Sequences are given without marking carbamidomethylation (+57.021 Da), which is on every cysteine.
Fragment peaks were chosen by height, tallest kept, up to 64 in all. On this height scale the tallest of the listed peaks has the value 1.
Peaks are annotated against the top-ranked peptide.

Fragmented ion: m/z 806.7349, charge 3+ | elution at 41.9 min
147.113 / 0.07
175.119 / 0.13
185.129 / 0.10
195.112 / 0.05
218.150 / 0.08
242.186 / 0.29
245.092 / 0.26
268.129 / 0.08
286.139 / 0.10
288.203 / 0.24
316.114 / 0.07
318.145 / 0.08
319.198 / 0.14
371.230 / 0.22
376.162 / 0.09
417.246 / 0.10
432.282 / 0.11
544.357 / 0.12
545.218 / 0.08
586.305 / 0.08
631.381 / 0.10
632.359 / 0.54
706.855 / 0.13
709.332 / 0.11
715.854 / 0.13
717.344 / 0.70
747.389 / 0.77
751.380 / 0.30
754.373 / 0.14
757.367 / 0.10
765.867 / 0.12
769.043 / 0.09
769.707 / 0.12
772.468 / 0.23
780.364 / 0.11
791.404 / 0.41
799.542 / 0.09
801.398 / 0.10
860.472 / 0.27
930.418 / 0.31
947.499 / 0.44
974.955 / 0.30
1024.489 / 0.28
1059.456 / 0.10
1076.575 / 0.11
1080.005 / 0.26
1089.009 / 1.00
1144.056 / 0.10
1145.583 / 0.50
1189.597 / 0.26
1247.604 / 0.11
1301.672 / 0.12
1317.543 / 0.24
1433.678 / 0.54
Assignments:
147.113 → y1 +K
218.150 → y2 +A
319.198 → y3 +T
432.282 → y4 +L
632.359 → y6 +AE
747.389 → y7 +N[+0.9840]
860.472 → y8 +I
1247.604 → y11 +EEE
974.955 → y17^2
1024.489 → y18^2 +V
1089.009 → y19^2 +E
769.043 → y20^3 +K
242.186 → b2 +IK
371.230 → b3 +E
586.305 → b10^2
1080.005 → y19-H2O^2
1144.056 → y20-H2O^2
316.114 → int. AED
Proposed sequence: IKEVTERAEDEEEIN[+0.9840]AELTAK
Estimated probability: 0.99
Modifications: deamidation on N15 | Chemical formula: C101H168N26O42 | Monoisotopic mass: 2417.1809 Da | Precursor mass error: +0.8 ppm | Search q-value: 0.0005 | Order not shown by the fragments: T5-D10, A16-E17

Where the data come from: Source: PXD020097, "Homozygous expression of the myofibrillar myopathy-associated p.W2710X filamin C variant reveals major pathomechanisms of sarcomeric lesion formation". The sample comes from Mus musculus. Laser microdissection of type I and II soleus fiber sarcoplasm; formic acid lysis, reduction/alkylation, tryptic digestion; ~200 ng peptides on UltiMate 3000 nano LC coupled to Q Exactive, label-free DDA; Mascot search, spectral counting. The sample: material: soleus muscle fiber sarcoplasm, laser-microdissected; extract: tryptic digest. Proteins were proteolysed with trypsin. Acquisition instrument: Q Exactive.